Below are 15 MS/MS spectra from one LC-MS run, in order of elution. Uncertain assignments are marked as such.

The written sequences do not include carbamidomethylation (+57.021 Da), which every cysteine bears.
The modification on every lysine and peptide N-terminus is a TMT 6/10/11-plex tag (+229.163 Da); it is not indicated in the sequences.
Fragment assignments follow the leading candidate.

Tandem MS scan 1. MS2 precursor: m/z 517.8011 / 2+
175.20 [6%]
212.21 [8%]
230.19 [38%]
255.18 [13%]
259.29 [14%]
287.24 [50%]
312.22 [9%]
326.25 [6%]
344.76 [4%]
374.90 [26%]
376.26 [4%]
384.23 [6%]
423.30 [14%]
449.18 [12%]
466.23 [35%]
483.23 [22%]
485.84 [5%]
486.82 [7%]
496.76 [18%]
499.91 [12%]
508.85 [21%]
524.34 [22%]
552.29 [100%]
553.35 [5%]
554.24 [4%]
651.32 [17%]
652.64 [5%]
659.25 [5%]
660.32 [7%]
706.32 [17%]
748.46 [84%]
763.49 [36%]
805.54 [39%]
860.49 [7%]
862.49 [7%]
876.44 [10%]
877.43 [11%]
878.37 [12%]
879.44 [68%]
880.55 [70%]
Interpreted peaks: [(175.20, "y1+"), (483.23, "y5+"), (651.32, "y7+"), (326.25, "y7++"), (748.46, "y8+"), (374.90, "y8++"), (287.24, "b1+"), (384.23, "b2+"), (552.29, "b4+"), (706.32, "b6+"), (763.49, "b7+"), (860.49, "b8+"), (255.18, "y2-NH3+"), (312.22, "y3-NH3+"), (259.29, "a1+"), (524.34, "a4+"), (508.85, "precursor-H2O++"), (553.35, "b4+ M+1")]
Top hit: GPPAPGGPR
Estimated confidence: 99%
Calculated monoisotopic mass: 1033.5872 Da
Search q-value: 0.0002
From protein: Small nuclear ribonucleoprotein Sm D3 (PAPYR_3121, A0ABQ8UPX6)
Species: Paratrimastix pyriformis

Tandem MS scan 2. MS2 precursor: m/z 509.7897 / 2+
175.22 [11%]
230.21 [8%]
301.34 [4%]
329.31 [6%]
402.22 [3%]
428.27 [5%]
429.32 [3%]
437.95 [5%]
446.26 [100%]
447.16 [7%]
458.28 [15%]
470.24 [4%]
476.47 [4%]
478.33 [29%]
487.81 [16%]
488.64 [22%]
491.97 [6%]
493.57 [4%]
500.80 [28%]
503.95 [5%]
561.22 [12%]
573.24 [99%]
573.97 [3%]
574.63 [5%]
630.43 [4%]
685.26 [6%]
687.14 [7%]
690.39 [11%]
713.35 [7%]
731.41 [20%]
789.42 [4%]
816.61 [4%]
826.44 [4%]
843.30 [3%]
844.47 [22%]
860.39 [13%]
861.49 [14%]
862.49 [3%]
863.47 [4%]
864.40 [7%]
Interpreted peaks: [(175.22, "y1+"), (446.26, "y4+"), (561.22, "y5+"), (690.39, "y6+"), (329.31, "b1+"), (458.28, "b2+"), (573.24, "b3+"), (630.43, "b4+"), (731.41, "b5+"), (844.47, "b6+"), (428.27, "y4-H2O+"), (713.35, "b5-H2O+"), (826.44, "b6-H2O+"), (301.34, "a1+"), (500.80, "precursor-H2O++"), (447.16, "y4+ M+1")]
Top hit: VEDGTLR
Estimated confidence: 99%
Calculated monoisotopic mass: 1017.5658 Da
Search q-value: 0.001
From protein: Beta-glucosidase 4 (PAPYR_3664, A0ABQ8URW1)
Species: Paratrimastix pyriformis

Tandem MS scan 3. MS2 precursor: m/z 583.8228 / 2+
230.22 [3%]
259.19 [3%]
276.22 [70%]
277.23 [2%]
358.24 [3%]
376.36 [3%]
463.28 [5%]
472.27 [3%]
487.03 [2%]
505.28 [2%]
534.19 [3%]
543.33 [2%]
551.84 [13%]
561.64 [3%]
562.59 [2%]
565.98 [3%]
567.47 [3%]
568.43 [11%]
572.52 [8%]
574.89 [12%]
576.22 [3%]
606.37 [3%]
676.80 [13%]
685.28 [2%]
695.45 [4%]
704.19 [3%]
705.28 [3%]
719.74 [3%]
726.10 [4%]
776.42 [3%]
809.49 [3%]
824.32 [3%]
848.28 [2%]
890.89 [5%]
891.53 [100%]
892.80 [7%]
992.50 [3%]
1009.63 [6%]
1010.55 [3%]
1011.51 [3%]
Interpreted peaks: [(695.45, "y7+"), (824.32, "y8+"), (472.27, "b2+"), (543.33, "b3+"), (685.28, "b5+"), (848.28, "b6+"), (992.50, "b8+"), (606.37, "y6-H2O+"), (574.89, "precursor-H2O++")]
Top hit: LEAAAYGSR
Estimated confidence: 90%
Calculated monoisotopic mass: 1165.6294 Da
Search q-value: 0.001
From protein: Uncharacterized protein (PAPYR_4453, A0ABQ8UN19)
Species: Paratrimastix pyriformis

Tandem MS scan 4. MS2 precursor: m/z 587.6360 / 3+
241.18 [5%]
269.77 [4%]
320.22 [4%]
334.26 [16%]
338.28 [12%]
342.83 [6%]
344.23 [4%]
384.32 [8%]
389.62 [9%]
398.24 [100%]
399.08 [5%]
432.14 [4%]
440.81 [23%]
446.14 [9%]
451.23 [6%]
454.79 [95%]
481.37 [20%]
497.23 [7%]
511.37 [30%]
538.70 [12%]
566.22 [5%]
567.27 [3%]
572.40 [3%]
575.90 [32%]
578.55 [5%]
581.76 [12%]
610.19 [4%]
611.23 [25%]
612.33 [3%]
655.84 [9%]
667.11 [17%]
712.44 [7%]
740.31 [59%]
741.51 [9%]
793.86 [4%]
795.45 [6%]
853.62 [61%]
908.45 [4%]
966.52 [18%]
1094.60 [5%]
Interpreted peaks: [(338.28, "y2+"), (451.23, "y3+"), (611.23, "y4+"), (740.31, "y5+"), (853.62, "y6+"), (966.52, "y7+"), (1094.60, "y8+"), (344.23, "b1+"), (481.37, "b2+"), (241.18, "b2++"), (269.77, "b3++"), (334.26, "b4++"), (795.45, "b5+"), (398.24, "b5++"), (908.45, "b6+"), (454.79, "b6++"), (511.37, "b7++"), (575.90, "b8++"), (655.84, "b9++"), (712.44, "b10++"), (793.86, "b11++"), (320.22, "y2-H2O+"), (446.14, "b6-H2O++ or b6-NH3++"), (581.76, "precursor-H2O+++"), (741.51, "y5+ M+1")]
Top hit: NHGEQLLECLYR
Estimated confidence: 99%
Calculated monoisotopic mass: 1759.8878 Da
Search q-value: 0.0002
From protein: Cullin 1 (PAPYR_2292, A0ABQ8UQZ9)
Species: Paratrimastix pyriformis

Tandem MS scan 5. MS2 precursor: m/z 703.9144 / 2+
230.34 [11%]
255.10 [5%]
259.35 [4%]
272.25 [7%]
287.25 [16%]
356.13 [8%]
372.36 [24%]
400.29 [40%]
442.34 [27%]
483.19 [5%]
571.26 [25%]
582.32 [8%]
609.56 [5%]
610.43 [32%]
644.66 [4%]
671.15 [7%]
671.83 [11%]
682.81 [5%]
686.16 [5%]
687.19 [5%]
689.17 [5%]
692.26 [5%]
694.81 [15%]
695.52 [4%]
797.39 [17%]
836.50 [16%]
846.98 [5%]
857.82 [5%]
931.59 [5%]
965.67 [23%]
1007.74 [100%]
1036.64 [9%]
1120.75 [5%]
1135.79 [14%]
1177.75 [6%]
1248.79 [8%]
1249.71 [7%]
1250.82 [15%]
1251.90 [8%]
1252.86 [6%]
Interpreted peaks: [(272.25, "y2+"), (442.34, "y4+"), (571.26, "y5+"), (797.39, "y7+"), (1007.74, "y9+"), (1120.75, "y10+"), (287.25, "b1+"), (400.29, "b2+"), (610.43, "b4+"), (836.50, "b6+"), (965.67, "b7+"), (1036.64, "b8+"), (1135.79, "b9+"), (255.10, "y2-NH3+"), (259.35, "a1+"), (372.36, "a2+"), (694.81, "precursor-H2O++")]
Top hit: GLPLPEEAVPR
Estimated confidence: 99%
Calculated monoisotopic mass: 1405.8132 Da
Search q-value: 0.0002
From protein: SUMO-activating enzyme subunit uba-2 (PAPYR_766, A0ABQ8UUE8)
Species: Paratrimastix pyriformis

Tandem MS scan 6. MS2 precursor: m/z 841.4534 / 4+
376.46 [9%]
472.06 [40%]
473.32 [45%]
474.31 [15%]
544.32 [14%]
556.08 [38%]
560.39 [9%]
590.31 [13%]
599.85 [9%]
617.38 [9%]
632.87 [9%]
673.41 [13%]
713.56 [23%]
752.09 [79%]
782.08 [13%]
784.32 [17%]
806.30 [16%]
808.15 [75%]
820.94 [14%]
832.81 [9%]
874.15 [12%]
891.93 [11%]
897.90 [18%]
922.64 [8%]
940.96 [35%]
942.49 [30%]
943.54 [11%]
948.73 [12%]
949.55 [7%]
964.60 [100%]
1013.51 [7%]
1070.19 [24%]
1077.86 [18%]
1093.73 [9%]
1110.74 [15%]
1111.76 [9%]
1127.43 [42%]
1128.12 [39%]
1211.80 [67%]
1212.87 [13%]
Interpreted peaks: [(473.32, "y2+"), (544.32, "y3+"), (673.41, "y4+"), (942.49, "y7+"), (472.06, "y7++"), (1013.51, "y8+"), (556.08, "y9++"), (806.30, "b13++"), (599.85, "b14+++"), (948.73, "b15++"), (632.87, "b15+++"), (1127.43, "b18++"), (752.09, "b18+++"), (808.15, "b20+++"), (964.60, "b25+++"), (784.32, "y13++ or b19+++"), (1110.74, "y19++ or y9+"), (474.31, "y2+ M+1"), (943.54, "y7+ M+1")]
Top hit: LAQHQQHAPLAADWVLEDPAPTAEAPK
Estimated confidence: 90%
Calculated monoisotopic mass: 3361.7825 Da
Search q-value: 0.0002
From protein: tRNA-splicing endonuclease positive effector (PAPYR_10549, A0ABQ8U5S2)
Species: Paratrimastix pyriformis

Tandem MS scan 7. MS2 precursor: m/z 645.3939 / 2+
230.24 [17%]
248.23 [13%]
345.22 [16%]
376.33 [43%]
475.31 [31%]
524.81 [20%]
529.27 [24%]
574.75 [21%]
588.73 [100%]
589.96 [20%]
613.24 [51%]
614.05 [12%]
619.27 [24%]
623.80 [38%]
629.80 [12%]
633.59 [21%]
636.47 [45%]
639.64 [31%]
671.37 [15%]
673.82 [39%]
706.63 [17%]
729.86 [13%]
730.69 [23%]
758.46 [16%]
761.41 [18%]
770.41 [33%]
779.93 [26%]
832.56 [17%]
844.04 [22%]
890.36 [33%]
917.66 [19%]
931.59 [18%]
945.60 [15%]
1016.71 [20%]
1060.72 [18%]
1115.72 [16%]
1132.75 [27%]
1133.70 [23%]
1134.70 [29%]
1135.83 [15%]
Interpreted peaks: [(619.27, "y5+"), (931.59, "y8+"), (671.37, "b4+"), (770.41, "b5+"), (917.66, "b6+"), (1016.71, "b7+"), (1115.72, "b8+"), (636.47, "precursor-H2O++")]
Top hit: EQALVFVVR
Estimated confidence: 90%
Calculated monoisotopic mass: 1288.7706 Da
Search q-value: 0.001
From protein: E3 ubiquitin-protein ligase (PAPYR_5721, A0ABQ8UMF3)
Species: Paratrimastix pyriformis

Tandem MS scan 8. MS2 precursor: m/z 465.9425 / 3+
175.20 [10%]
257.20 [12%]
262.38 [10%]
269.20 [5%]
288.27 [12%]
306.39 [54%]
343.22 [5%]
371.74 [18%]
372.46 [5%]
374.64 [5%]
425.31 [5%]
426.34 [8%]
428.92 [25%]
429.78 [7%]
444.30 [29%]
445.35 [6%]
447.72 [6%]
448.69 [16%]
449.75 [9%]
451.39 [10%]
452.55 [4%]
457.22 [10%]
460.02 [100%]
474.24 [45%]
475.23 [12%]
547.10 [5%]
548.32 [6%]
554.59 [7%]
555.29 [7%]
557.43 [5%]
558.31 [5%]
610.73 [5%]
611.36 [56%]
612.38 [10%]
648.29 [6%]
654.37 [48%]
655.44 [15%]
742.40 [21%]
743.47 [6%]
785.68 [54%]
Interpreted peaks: [(175.20, "y1+"), (288.27, "y2+"), (474.24, "y3+"), (306.39, "y4++"), (742.40, "y5+"), (371.74, "y5++"), (343.22, "b1+"), (444.30, "b2+"), (654.37, "b4+"), (785.68, "b5+"), (457.22, "y3-NH3+"), (426.34, "b2-H2O+"), (611.36, "y4+ or b8++"), (460.02, "precursor-H2O+++"), (445.35, "b2+ M+1"), (475.23, "y3+ M+1"), (655.44, "b4+ M+1"), (743.47, "y5+ M+1")]
Top hit: LTPLMHWLR
Estimated confidence: 99%
Calculated monoisotopic mass: 1394.8060 Da
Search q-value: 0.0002
From protein: Uncharacterized protein (PAPYR_3552, A0ABQ8ULW4)
Species: Paratrimastix pyriformis

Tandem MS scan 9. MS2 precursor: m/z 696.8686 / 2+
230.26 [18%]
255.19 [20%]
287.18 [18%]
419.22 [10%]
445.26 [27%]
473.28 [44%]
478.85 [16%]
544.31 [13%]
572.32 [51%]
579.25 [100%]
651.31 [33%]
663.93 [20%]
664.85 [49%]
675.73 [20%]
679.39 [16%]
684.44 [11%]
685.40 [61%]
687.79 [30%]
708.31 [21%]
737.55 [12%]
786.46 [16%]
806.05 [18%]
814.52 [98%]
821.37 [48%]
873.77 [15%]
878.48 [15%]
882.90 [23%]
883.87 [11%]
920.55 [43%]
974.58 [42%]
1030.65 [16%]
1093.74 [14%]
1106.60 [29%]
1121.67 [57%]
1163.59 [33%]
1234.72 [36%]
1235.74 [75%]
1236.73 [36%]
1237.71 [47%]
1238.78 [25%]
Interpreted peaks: [(419.22, "y3+"), (579.25, "y4+"), (708.31, "y5+"), (821.37, "y6+"), (920.55, "y7+"), (1106.60, "y8+"), (287.18, "b1+"), (473.28, "b2+"), (572.32, "b3+"), (685.40, "b4+"), (814.52, "b5+"), (974.58, "b6+"), (1121.67, "b7+"), (255.19, "y2-NH3+"), (445.26, "a2+"), (544.31, "a3+"), (786.46, "a5+"), (687.79, "precursor-H2O++")]
Top hit: GWVLECFPR
Estimated confidence: 99%
Calculated monoisotopic mass: 1391.7223 Da
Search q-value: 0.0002
From protein: Adenylate kinase 8 (PAPYR_3193, A0ABQ8UR64)
Species: Paratrimastix pyriformis

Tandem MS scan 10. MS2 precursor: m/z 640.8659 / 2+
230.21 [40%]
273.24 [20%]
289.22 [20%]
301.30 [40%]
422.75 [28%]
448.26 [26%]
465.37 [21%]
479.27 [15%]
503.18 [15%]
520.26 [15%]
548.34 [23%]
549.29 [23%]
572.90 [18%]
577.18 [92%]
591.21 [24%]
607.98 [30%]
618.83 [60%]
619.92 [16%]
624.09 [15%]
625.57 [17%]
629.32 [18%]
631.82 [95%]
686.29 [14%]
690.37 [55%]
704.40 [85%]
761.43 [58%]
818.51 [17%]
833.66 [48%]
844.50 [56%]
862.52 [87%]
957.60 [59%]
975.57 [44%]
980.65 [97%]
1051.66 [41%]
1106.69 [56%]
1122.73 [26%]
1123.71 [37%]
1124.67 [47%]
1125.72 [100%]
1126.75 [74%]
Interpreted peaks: [(520.26, "y4+"), (591.21, "y5+"), (704.40, "y6+"), (833.66, "y7+"), (980.65, "y8+"), (301.30, "b1+"), (448.26, "b2+"), (577.18, "b3+"), (690.37, "b4+"), (761.43, "b5+"), (862.52, "b6+"), (975.57, "b7+"), (1106.69, "b8+"), (289.22, "y2-NH3+"), (503.18, "y4-NH3+"), (686.29, "y6-H2O+"), (844.50, "b6-H2O+"), (957.60, "b7-H2O+"), (273.24, "a1+"), (631.82, "precursor-H2O++")]
Top hit: AFELATLMR
Estimated confidence: 99%
Calculated monoisotopic mass: 1279.7161 Da
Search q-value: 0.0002
From protein: Cap-specific mRNA (nucleoside-2'-O-)-methyltransferase 2 (PAPYR_7703, A0ABQ8UHI6)
Species: Paratrimastix pyriformis

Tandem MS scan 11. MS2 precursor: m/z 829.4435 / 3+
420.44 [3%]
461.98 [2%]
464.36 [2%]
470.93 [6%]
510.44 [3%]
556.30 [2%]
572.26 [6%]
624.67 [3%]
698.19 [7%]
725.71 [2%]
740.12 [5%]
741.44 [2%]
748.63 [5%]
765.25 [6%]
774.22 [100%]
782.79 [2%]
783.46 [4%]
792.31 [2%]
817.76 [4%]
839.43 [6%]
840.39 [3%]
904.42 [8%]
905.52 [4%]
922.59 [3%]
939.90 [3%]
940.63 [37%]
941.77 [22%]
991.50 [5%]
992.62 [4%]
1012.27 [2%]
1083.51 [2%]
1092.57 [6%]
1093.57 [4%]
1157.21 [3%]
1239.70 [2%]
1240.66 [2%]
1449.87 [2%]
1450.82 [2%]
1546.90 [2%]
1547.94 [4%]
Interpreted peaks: [(464.36, "y4+"), (904.42, "y8+"), (991.50, "y9+"), (1092.57, "y10+"), (1239.70, "y11+"), (1546.90, "y14+"), (774.22, "y14++"), (572.26, "b4+"), (839.43, "b7+"), (940.63, "b8+"), (748.63, "b13++"), (905.52, "y8+ M+1"), (941.77, "b8+ M+1"), (992.62, "y9+ M+1"), (1093.57, "y10+ M+1")]
Top hit: EAAAPAVTPPLFTSPEDVAAFR
Estimated confidence: 90%
Calculated monoisotopic mass: 2485.3056 Da
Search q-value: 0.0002
From protein: N-acetyl-D-glucosamine kinase (PAPYR_4135, A0ABQ8UMP5)
Species: Paratrimastix pyriformis

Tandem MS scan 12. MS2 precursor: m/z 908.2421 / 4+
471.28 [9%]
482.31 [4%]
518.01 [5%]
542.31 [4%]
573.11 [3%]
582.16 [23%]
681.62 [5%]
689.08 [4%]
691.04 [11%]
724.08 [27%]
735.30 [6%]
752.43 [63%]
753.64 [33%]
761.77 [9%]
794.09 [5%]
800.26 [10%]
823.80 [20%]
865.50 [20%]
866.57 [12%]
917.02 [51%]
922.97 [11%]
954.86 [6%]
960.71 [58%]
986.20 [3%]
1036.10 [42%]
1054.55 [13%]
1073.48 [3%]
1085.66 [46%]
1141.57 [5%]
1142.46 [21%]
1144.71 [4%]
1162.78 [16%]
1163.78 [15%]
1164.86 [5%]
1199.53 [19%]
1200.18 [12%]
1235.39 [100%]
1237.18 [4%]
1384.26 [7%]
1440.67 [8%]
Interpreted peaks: [(471.28, "y5+"), (542.31, "y6+"), (752.43, "y8+"), (865.50, "y9+"), (1162.78, "y12+"), (582.16, "y12++"), (986.20, "b17++"), (1141.57, "b20++"), (1199.53, "b21++"), (1144.71, "y12-H2O+"), (866.57, "y9+ M+1"), (1163.78, "y12+ M+1")]
Top hit: TSDPAVYAVGDAIQTHDVVLDAPTVLPLAGPAAR
Estimated confidence: 90%
Calculated monoisotopic mass: 3628.9304 Da
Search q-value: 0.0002
From protein: Coenzyme A disulfide reductase (PAPYR_10563, A0ABQ8U5N0)
Species: Paratrimastix pyriformis

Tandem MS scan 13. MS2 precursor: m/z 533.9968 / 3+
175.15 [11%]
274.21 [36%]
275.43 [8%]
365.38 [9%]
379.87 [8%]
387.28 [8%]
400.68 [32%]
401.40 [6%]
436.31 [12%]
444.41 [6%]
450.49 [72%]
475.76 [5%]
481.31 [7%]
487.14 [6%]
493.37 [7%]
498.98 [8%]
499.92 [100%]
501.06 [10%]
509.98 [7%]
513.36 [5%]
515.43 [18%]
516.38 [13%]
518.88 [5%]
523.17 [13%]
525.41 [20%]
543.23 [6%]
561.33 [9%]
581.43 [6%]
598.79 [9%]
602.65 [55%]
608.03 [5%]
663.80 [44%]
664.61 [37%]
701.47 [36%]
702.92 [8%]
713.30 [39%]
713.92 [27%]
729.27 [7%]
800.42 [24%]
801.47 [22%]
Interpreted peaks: [(175.15, "y1+"), (274.21, "y2+"), (387.28, "y3+"), (515.43, "y4+"), (602.65, "y5+"), (701.47, "y6+"), (436.31, "y8++"), (561.33, "b3+"), (365.38, "b5++"), (450.49, "b7++"), (499.92, "b8++"), (663.80, "b11++"), (713.30, "b12++"), (400.68, "y7++ or b6++"), (800.42, "b6+ or y7+")]
Top hit: AFLPAAVVSQLVR
Estimated confidence: 99%
Calculated monoisotopic mass: 1598.9711 Da
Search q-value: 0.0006

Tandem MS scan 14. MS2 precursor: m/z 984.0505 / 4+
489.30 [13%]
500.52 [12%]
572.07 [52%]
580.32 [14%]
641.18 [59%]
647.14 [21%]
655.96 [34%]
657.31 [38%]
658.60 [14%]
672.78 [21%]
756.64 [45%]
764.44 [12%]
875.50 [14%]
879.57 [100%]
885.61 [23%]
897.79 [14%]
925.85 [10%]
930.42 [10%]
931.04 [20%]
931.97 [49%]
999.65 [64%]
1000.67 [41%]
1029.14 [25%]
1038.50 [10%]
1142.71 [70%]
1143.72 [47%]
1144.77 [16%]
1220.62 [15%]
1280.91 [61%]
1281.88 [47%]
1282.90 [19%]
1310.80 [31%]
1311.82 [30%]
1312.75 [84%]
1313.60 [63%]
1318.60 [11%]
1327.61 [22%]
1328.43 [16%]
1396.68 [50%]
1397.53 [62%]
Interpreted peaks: [(999.65, "y7+"), (500.52, "y7++"), (1280.91, "y10+"), (641.18, "y10++"), (1220.62, "y23++"), (1312.75, "y25++"), (1396.68, "y27++"), (489.30, "b3+"), (1142.71, "b10+"), (572.07, "b10++"), (1310.80, "b12+"), (1327.61, "b27++"), (885.61, "y6-NH3+"), (1000.67, "y7+ M+1"), (1143.72, "b10+ M+1"), (1281.88, "y10+ M+1"), (1311.82, "b12+ M+1")]
Top hit: SATPAPTEGTPAPSPSPAAGVPAILNAPALPANLVEK
Estimated confidence: 60%
Could also be: something else 40%

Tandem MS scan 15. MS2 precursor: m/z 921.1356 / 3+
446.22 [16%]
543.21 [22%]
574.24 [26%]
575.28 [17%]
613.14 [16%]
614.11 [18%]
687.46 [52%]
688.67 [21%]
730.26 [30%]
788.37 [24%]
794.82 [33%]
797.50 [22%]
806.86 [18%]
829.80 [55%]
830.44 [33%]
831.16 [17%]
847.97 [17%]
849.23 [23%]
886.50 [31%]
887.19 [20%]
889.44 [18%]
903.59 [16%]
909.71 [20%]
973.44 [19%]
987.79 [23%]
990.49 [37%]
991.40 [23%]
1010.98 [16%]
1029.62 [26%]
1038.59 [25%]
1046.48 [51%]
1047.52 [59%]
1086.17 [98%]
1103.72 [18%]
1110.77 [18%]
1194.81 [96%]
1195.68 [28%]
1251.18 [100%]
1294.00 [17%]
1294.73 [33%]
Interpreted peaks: [(446.22, "y4+"), (574.24, "y5+"), (687.46, "y6+"), (788.37, "y7+"), (990.49, "y9+"), (1103.72, "y10+"), (1046.48, "b8+"), (730.26, "b12++"), (794.82, "b13++"), (829.80, "b14++"), (886.50, "b15++"), (987.79, "b17++"), (1294.00, "b23++"), (973.44, "y9-NH3+"), (991.40, "y9+ M+1")]
Top hit: AMLAACQAPDEAEALAMTLQAISR
Estimated confidence: 90%
Calculated monoisotopic mass: 2760.3811 Da
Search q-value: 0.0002
From protein: Vacuolar protein 8 (PAPYR_2405, A0ABQ8UQA5)
Species: Paratrimastix pyriformis

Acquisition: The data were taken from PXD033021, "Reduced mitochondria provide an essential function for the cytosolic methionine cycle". Sample origin: Paratrimastix pyriformis. Recorded for this sample: material: cells; tmt channels: differential centrifugation subcellular fractions (LOPIT). The protein sample was treated with trypsin for digestion. Data were collected with CID fragmentation on Orbitrap Fusion. MS2 resolution: low (0.5 m/z tolerance).